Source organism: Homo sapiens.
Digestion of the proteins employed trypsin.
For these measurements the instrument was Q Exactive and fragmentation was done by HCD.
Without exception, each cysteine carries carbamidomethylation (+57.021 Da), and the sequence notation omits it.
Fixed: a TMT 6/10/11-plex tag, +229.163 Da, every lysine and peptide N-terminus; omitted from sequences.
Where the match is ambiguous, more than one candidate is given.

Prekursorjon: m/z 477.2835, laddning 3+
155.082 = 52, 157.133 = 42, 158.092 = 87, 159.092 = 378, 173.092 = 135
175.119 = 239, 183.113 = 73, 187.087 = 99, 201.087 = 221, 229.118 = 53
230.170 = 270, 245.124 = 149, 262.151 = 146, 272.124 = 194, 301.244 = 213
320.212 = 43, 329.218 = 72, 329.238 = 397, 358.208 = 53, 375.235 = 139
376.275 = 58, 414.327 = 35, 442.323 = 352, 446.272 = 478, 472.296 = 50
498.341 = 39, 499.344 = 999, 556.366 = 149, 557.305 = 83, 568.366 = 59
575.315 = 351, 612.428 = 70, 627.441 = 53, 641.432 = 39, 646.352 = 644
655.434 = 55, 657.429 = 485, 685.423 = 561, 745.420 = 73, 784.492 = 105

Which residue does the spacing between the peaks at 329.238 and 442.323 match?
The residue mass of leucine or isoleucine (L/I) is 113.084, which matches the gap of 113.085.

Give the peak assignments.
| m/z | ion |
|---|---|
| 175.119 | y1 |
| 262.151 | y2 |
| 375.235 | y3 |
| 446.272 | y4 |
| 575.315 | y5 |
| 646.352 | y6 |
| 745.420 | y7 |
| 329.238 | b1 |
| 442.323 | b2 |
| 499.344 | b3 |
| 685.423 | b4 |
| 784.492 | b5 |
| 158.092 | y1-NH3 |
| 245.124 | y2-NH3 |
| 358.208 | y3-NH3 |
| 557.305 | y5-H2O |
| 301.244 | a1 |
| 414.327 | a2 |
| 657.429 | a4 |
| 173.092 | int(AE-CO) |
| 201.087 | int(AE) |
| 272.124 | int(AEA) |
| 159.092 | immonium W |
| 230.170 | intact tag |

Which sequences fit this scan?
VLGWVAEALSR
ID confidence: 99%

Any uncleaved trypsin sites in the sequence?
Missed cleavages: none.